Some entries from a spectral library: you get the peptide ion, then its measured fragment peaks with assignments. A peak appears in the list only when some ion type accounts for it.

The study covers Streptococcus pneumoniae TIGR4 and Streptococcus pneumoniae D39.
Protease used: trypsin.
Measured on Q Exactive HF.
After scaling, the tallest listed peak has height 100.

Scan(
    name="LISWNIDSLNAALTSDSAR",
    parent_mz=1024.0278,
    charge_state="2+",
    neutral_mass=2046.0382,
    mz=[159.091, 175.119, 199.181, 200.140, 227.174, 228.132, 296.199, 301.130, 314.204, 333.189, 388.162, 448.214, 482.281, 501.243, 535.252, 597.309, 614.324, 636.297, 749.386, 820.415, 891.451, 1005.495, 1118.574, 1205.611, 1303.633, 1320.647, 1547.752, 1820.881],
    intensity=[38, 13, 47, 14, 24, 9, 16, 18, 18, 64, 44, 11, 7, 19, 27, 11, 11, 43, 36, 44, 38, 70, 29, 74, 15, 100, 47, 12],
    ion=["imm W", "y1", "a2", "int NI-CO", "b2", "int NI", "b3-H2O", "int WN", "b3", "y3", "int SWN", "y4", "b4-H2O", "int ISWN", "y5", "b5-NH3", "b5", "y6", "y7", "y8", "y9", "y10", "y11", "y12", "y13-NH3", "y13", "y15", "y17"]
)
Probability correct: 0.99

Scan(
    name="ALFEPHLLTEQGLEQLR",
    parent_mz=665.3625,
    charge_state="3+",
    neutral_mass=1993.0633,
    mz=[157.133, 175.120, 185.129, 235.118, 348.206, 416.267, 545.305, 658.377, 715.399, 843.468, 1073.559, 1186.623, 1299.719],
    intensity=[81, 19, 31, 100, 26, 24, 44, 24, 76, 35, 44, 61, 35],
    ion=["a2", "y1", "b2", "int PH", "int PHL", "y3", "y4", "y5", "y6", "y7", "y9", "y10", "y11"]
)
Probability correct: 0.99

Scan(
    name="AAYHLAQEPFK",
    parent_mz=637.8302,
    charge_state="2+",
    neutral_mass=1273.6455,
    mz=[110.072, 129.103, 130.086, 136.075, 143.081, 147.113, 217.134, 223.155, 245.128, 251.148, 273.133, 294.178, 301.128, 391.236, 415.207, 443.204, 485.260, 502.271, 528.292, 556.283, 566.795, 627.323, 719.364, 755.379, 832.460, 884.429],
    intensity=[93, 41, 24, 73, 10, 46, 19, 16, 12, 20, 18, 26, 26, 100, 33, 35, 48, 11, 10, 27, 10, 16, 40, 21, 59, 19],
    ion=["imm H", "y1-H2O", "y1-NH3", "imm Y", "b2", "y1", "int PF-CO", "int HL-CO", "int PF", "int HL", "int YH-CO", "y2", "int YH", "y3", "a4", "b4", "y8++", "y4-H2O", "a5", "b5", "y9++", "b6", "y6", "b7", "y7", "b8"]
)
Probability correct: 0.99

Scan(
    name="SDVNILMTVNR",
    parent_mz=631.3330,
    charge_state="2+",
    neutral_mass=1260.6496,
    mz=[175.119, 203.066, 214.117, 272.134, 302.135, 371.201, 416.174, 489.270, 620.316, 733.400, 846.484],
    intensity=[25, 25, 34, 15, 16, 14, 28, 18, 45, 100, 24],
    ion=["y1", "b2", "int VN", "y2-NH3", "b3", "y3-NH3", "b4", "y4", "y5", "y6", "y7"]
)
Probability correct: 0.90
Competing matches: SDVNIIMTVNR, probability 0.10

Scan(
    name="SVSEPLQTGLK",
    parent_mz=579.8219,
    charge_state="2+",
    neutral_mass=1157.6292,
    mz=[86.097, 129.103, 147.112, 159.113, 187.108, 256.129, 274.140, 317.218, 339.203, 378.733, 418.266, 529.297, 546.325, 659.402, 756.461, 972.524],
    intensity=[12, 8, 9, 100, 33, 8, 7, 5, 8, 15, 12, 6, 6, 4, 37, 10],
    ion=["imm L/I", "y1-H2O", "y1", "a2", "b2", "b3-H2O", "b3", "y3", "int PLQ", "y7++", "y4", "y5-NH3", "y5", "y6", "y7", "y9"]
)
Probability correct: 0.99

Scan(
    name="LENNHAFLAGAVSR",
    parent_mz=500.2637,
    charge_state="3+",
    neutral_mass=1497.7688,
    mz=[110.072, 120.080, 175.120, 215.139, 245.123, 262.151, 304.639, 361.215, 432.256, 489.277, 560.313, 673.396, 679.308, 820.458, 826.372, 891.505],
    intensity=[16, 23, 24, 28, 13, 20, 9, 12, 9, 100, 73, 25, 21, 32, 22, 23],
    ion=["imm H", "imm F", "y1", "a2", "y2-NH3", "y2", "b5++", "y3", "y4", "y5", "y6", "y7", "b6", "y8", "b7", "y9"]
)
Probability correct: 0.99